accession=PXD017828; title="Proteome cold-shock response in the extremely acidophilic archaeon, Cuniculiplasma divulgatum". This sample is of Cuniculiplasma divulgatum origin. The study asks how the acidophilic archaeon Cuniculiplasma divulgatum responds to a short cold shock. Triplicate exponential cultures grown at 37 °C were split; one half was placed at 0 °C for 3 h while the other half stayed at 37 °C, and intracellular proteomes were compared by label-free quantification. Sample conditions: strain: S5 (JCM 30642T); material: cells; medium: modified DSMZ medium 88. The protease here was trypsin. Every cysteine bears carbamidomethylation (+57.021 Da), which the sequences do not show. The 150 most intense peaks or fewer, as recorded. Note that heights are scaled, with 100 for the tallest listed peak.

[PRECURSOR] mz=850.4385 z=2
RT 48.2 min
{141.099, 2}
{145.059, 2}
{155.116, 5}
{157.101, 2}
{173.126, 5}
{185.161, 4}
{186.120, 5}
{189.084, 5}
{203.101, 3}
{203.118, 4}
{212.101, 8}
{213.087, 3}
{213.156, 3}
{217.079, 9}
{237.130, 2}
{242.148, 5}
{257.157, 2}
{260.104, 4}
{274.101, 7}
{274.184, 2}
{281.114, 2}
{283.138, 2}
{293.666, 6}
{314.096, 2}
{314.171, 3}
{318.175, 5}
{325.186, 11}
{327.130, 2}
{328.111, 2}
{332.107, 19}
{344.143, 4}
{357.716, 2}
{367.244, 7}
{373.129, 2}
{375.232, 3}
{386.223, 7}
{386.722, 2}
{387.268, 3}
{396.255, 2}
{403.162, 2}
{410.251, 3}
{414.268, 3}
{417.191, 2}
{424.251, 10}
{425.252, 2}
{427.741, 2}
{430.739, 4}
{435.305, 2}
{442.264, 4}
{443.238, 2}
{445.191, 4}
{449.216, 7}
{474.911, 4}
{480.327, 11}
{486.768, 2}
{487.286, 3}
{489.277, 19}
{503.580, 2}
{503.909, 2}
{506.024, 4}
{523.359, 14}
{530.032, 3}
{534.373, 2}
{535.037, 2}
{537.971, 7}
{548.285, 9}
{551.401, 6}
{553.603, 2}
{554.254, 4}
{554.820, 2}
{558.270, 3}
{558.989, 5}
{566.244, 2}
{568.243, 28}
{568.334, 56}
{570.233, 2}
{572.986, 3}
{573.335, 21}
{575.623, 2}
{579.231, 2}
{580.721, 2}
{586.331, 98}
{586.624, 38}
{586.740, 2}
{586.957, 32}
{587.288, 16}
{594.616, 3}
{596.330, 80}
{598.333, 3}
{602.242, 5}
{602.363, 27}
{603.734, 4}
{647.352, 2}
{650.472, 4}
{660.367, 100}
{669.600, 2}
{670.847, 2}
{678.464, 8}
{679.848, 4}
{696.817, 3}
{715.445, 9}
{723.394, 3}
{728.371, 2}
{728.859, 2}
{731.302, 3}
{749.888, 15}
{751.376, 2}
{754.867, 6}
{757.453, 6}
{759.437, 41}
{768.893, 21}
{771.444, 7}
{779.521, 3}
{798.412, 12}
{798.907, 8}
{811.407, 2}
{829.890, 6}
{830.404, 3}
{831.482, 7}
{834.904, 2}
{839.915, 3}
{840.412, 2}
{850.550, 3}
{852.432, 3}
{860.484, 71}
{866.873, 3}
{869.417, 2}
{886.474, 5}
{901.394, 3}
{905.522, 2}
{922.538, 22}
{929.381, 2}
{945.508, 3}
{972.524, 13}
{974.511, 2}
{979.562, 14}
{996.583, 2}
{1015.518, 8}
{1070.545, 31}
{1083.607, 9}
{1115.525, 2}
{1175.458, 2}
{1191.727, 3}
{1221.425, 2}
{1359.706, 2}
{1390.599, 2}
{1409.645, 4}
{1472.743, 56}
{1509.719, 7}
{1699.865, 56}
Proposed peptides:
  NINEEKPDLVVMGNK | fairly confident
Mods: none | Molecular formula: C72H122N20O25S | Theoretical neutral mass: 1698.8611 Da | Error: +0.8 ppm | Bond coverage: 7 of 14 | Source protein: UspA family nucleotide-binding protein (CPM_1833, A0A1N5WM63) | Location: 107-121 | Species: Cuniculiplasma divulgatum | Observed mass: 1698.862 Da | Residues whose order the peaks leave open: N1-I2, E4-K6, P7-L9, G13-K15
Fragment ions: 318.175 y3+ | 449.216 y4+ | 548.285 y5+ | 647.352 y6+ | 972.524 y9+ | 486.768 y9++ | 679.848 y12++ | 1472.743 y13+ | 1083.607 y10-NH3+ | 670.847 y12-H2O++ | 728.371 y13-NH3++ | 1699.865 prec+